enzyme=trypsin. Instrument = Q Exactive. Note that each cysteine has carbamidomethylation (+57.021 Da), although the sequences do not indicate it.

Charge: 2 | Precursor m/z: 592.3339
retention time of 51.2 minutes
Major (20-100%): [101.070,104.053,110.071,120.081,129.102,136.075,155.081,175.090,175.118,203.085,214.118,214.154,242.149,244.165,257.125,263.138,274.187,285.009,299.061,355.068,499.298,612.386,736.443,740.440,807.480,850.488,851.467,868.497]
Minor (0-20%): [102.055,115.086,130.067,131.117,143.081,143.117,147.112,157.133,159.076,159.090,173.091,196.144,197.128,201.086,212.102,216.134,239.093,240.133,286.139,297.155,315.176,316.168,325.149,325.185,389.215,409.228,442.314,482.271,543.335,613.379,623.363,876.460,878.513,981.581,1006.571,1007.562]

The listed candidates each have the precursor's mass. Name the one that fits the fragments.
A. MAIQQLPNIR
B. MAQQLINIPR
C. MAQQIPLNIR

A
Ion matches (b and y): 8 for A, 5 for B and 4 for C.

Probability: 0.99
Ion assignments: 101.070 immonium Q, 104.053 immonium M, 175.090 a2, 175.118 y1, 203.085 b2, 316.168 b3, 325.185 int. LPN, 482.271 y4-NH3, 499.298 y4, 612.386 y5, 740.440 y6, 851.467 y7-NH3, 868.497 y7, 981.581 y8
Another precursor seems to contribute: EAAAAAVDAGAAALTIHPR (3+), giving 201.086 b2, 409.228 y3, 623.363 y5, 736.443 y6, 807.480 y7, 878.513 y8, 1006.571 y10